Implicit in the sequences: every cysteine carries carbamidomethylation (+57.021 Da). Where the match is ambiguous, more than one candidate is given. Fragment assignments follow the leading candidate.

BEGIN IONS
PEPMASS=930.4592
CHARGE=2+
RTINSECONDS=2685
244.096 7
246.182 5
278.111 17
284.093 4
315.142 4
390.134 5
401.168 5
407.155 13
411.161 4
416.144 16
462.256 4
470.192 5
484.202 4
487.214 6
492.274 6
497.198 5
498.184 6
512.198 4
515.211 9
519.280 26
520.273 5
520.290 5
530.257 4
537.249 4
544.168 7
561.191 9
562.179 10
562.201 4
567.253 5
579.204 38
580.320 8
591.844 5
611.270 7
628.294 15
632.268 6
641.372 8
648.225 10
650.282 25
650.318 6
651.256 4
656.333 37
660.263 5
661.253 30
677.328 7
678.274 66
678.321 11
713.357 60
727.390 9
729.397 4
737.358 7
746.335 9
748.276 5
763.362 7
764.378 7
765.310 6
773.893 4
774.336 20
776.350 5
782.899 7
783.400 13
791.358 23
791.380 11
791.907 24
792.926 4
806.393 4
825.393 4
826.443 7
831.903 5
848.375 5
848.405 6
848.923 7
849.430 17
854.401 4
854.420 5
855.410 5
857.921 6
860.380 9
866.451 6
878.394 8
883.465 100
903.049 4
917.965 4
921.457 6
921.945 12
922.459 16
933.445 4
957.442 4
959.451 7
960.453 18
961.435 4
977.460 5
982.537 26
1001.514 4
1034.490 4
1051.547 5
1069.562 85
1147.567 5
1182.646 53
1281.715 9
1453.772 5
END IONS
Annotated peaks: 246.182 (y(2)) | 462.256 (y(4)) | 519.280 (y(5)) | 656.333 (y(6)) | 713.357 (y(7)) | 826.443 (y(8)) | 883.465 (y(9)) | 982.537 (y(10)) | 1069.562 (y(11)) | 1182.646 (y(12)) | 1281.715 (y(13)) | 641.372 (y(13)²⁺) | 1453.772 (y(15)) | 727.390 (y(15)²⁺) | 791.907 (y(16)²⁺) | 848.923 (y(17)²⁺) | 278.111 (b(2)) | 407.155 (b(3)) | 579.204 (b(5)) | 678.274 (b(6)) | 791.358 (b(7)) | 878.394 (b(8)) | 977.460 (b(9)) | 1034.490 (b(10)) | 1147.567 (b(11)) | 866.451 (y(9)-NH3) | 1051.547 (y(11)-H2O) | 782.899 (y(16)-H2O²⁺) | 783.400 (y(16)-NH3²⁺) | 390.134 (b(3)-NH3) | 561.191 (b(5)-H2O) | 562.179 (b(5)-NH3) | 660.263 (b(6)-H2O) | 661.253 (b(6)-NH3) | 774.336 (b(7)-NH3) | 860.380 (b(8)-H2O) | 959.451 (b(9)-H2O) | 848.405 (b(17)-H2O²⁺) | 650.282 (a(6)) | 763.362 (a(7)) | 921.457 (p-H2O²⁺) | 921.945 (p-NH3²⁺) | 401.168 (int EGDV) | 411.161 (int HGSE) | 416.144 (int NEGD)
Leading candidate: YNEGDVISVGIGHGSEVK
How sure: 0.99
Calculated mass: 1858.9061 Da; Backbone bonds with an ion: 14 of 17; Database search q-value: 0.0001; Order taken from the database: G4-D5, S15-E16, V17-K18

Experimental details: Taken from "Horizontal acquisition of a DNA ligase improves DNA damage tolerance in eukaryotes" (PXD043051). Sample origin: Adineta vaga. Proteins were digested with trypsin. Spectra from timsTOF Pro.